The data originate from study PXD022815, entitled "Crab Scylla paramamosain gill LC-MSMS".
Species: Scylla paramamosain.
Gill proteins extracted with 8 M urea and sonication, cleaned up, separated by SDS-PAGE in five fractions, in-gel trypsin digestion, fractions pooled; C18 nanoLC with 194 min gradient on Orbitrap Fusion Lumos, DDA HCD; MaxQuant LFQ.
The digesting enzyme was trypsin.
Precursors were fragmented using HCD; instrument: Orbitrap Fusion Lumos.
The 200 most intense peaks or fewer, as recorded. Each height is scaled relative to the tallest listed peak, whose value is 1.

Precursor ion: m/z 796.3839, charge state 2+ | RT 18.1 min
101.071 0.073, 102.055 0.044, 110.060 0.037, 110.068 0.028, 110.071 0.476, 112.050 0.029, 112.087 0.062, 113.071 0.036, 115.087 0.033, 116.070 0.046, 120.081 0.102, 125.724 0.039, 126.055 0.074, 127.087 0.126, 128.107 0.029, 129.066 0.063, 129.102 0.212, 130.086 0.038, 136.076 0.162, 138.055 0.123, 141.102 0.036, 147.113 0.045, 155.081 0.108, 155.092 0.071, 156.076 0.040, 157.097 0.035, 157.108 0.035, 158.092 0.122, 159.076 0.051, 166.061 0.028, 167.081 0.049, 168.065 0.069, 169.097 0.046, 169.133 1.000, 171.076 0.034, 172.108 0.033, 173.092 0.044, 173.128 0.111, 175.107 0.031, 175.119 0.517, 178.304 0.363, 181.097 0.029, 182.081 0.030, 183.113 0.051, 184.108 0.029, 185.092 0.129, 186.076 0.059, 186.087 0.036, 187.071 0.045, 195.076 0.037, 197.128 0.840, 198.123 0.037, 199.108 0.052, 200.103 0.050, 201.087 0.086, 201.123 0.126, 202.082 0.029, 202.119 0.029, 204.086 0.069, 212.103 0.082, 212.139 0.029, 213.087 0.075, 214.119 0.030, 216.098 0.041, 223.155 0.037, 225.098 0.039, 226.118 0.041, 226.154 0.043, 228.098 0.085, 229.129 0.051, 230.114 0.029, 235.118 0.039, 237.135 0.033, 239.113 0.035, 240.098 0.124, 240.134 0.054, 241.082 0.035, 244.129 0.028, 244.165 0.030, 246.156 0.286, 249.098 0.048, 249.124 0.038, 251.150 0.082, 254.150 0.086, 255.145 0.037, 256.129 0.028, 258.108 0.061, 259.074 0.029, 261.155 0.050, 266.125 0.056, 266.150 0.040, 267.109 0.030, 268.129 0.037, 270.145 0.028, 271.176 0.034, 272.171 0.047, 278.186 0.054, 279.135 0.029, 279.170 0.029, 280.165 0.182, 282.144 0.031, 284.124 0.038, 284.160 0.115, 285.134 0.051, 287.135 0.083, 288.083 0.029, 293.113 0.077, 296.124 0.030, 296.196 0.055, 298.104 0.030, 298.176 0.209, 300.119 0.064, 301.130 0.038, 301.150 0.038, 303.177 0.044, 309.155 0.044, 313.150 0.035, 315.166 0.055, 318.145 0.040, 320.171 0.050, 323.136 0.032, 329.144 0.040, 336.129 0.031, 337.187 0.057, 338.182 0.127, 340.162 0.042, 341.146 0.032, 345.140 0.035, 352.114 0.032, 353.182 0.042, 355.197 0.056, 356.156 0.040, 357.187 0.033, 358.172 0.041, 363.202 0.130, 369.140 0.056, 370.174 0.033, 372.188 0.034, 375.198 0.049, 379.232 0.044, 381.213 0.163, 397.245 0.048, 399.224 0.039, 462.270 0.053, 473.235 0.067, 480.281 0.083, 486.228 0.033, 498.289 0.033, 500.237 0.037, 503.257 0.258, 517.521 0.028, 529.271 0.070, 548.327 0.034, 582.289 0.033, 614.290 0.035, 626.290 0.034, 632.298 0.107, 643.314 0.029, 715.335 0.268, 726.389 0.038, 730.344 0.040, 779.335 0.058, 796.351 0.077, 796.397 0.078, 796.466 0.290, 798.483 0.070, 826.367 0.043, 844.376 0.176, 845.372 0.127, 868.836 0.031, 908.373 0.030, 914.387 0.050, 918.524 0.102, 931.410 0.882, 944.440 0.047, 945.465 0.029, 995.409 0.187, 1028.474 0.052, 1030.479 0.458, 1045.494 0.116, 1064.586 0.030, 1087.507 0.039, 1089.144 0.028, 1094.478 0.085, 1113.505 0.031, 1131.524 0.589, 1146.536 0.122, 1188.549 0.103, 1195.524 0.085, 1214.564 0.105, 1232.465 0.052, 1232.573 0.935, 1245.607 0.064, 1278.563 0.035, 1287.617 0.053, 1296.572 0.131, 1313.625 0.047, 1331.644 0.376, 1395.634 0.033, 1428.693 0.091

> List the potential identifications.
* VPVTTVSEM(ox)EQEAR	99%

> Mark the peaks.
m/z 175.119: y1
m/z 246.156: y2
m/z 375.198: y3
m/z 503.257: y4
m/z 632.298: y5
m/z 779.335: y6
m/z 908.373: y7
m/z 995.409: y8
m/z 1094.478: y9
m/z 1195.524: y10
m/z 1296.572: y11
m/z 1395.634: y12
m/z 197.128: b2
m/z 296.196: b3
m/z 397.245: b4
m/z 498.289: b5
m/z 157.108: y1-18
m/z 158.092: y1-17
m/z 229.129: y2-17
m/z 357.187: y3-18
m/z 358.172: y3-17
m/z 486.228: y4-17
m/z 614.290: y5-18
m/z 715.335: y6-64
m/z 844.376: y7-64
m/z 931.410: y8-64
m/z 1030.479: y9-64
m/z 1131.524: y10-64
m/z 1232.573: y11-64
m/z 1278.563: y11-18
m/z 1331.644: y12-64
m/z 1428.693: y13-64
m/z 278.186: b3-18
m/z 379.232: b4-18
m/z 480.281: b5-18
m/z 169.133: a2
m/z 280.165: internal-PVT-18
m/z 298.176: internal-PVT
m/z 329.144: internal-QEA
m/z 399.224: internal-PVTT
m/z 101.071: imm Q
m/z 102.055: imm E
m/z 112.087: imm R-17
m/z 845.372: y7-64 M+1